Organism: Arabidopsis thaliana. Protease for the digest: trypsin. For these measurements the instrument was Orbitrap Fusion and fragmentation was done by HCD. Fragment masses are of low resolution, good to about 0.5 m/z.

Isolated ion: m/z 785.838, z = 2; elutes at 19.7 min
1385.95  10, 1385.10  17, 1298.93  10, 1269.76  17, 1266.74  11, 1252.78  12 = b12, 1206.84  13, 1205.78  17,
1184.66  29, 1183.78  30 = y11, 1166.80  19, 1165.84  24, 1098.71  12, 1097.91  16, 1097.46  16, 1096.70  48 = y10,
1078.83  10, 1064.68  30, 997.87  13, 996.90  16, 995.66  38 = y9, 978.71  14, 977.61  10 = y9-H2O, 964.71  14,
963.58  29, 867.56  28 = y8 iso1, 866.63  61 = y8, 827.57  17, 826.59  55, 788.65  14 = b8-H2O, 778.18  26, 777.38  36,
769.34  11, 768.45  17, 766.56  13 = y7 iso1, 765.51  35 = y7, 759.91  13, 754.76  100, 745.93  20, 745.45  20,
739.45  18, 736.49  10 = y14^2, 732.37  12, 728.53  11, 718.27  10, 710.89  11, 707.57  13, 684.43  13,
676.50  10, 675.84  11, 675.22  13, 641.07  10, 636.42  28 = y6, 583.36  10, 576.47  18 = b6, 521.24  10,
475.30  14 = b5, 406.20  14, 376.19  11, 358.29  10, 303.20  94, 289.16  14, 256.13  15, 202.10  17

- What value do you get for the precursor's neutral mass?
  In daltons, 1569.661, from (m/z − 1.00728) × 2.

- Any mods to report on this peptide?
  Nope.

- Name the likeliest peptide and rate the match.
  VSSNSTETEDDSATK
Posterior probability: 99%

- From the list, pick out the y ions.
  y6, y7, y8, y9, y10, y11 and y14.

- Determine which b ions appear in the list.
  b5, b6 and b12.